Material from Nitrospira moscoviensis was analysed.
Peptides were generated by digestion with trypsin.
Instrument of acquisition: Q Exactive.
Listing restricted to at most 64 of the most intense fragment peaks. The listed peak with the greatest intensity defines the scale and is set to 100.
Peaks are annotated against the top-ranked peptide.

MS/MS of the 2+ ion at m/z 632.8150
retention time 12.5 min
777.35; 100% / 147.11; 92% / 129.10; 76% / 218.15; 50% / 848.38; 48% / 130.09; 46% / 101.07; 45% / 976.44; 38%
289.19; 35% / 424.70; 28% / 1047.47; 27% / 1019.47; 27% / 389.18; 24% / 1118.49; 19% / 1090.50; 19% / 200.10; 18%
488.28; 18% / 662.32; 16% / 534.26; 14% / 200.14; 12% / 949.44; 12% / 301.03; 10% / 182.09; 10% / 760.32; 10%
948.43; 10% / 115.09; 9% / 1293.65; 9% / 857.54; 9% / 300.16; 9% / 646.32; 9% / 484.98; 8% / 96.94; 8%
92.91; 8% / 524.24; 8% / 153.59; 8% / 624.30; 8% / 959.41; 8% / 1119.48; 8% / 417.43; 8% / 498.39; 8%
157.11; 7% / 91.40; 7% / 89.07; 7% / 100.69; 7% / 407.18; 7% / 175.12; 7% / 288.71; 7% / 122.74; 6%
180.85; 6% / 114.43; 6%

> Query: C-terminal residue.
Lysine, K.

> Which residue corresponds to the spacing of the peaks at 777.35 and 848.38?
The distance between the peaks is 71.03, which fits the residue mass of alanine (A), 71.04.

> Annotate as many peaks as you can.
y1 at 147.11, y2 at 218.15, y3 at 289.19, y5 at 488.28, b4 at 534.26, b5 at 662.32, b6 at 777.35, b6++ at 389.18, b7 at 848.38, b7++ at 424.70, b8 at 976.44, b9++ at 524.24, y1-H2O at 129.10, y1-NH3 at 130.09, y2-H2O at 200.14, y10-H2O at 1090.50, b6-NH3 at 760.32, b8-NH3 at 959.41, prec-NH3++ at 624.30, int(AQ) at 200.10, Imm-Q at 101.07

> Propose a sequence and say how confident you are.
RFTEQDAQAAK (almost certain)

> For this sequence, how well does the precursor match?
The mass error is -4.2 ppm, as the calculated m/z is 632.8177.

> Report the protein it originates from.
Putative 2,3-bisphosphoglycerate-independent phosphoglycerate mutase (apgM, A0A0K2GIS0), residues 376 to 386.

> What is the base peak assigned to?
Peak m/z 777.35 -> b6: the first 6 residues (RFTEQD), charge 1+.

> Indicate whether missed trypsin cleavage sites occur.
Yes; the enzyme missed 1, after R1.